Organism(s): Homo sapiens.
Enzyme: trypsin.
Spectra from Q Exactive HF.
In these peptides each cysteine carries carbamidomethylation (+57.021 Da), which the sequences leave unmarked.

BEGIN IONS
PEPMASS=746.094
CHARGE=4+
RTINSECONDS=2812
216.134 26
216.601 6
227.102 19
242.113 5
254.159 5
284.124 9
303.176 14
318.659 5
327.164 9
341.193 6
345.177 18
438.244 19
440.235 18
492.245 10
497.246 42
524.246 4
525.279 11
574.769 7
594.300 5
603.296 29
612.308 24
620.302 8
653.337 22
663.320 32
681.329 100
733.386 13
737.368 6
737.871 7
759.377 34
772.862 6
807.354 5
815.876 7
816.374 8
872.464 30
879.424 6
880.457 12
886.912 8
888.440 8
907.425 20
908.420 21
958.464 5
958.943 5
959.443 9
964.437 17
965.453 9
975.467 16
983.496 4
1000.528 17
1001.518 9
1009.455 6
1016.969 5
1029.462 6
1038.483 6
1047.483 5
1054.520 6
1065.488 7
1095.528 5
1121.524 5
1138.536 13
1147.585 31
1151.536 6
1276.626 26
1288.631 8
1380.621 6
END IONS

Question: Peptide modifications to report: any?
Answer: Yes, it is modified: citrullination on R22.

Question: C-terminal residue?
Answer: R = arginine.

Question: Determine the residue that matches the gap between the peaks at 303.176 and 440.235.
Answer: The match is histidine (H): gap 137.059, residue mass 137.059.

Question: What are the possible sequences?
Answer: RPGGEPSPEGTTGQSYNQYSQR(+0.98)YHQR, probability 0.99

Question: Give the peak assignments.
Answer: 227.102 int(EP) | 254.159 b2 | 284.124 int(GEP) | 303.176 y2 | 440.235 y3 | 497.246 b5 | 524.246 b11-H2O^2 | 574.769 b12-H2O^2 | 594.300 b6 | 603.296 y4 | 653.337 a7 | 663.320 b7-H2O | 681.329 b7 | 807.354 y12-NH3^2 | 815.876 y12^2 | 816.374 y12^2 13C | 879.424 a9 | 888.440 y6 | 907.425 b9 | 908.420 y14^2 | 958.464 y7-NH3 | 958.943 y15^2 | 959.443 y15^2 13C | 964.437 b10 | 975.467 y7 | 1009.455 y16^2 | 1029.462 y17-NH3^2 | 1047.483 b11-H2O | 1065.488 b11 | 1121.524 y8-NH3 | 1138.536 y8 | 1380.621 y10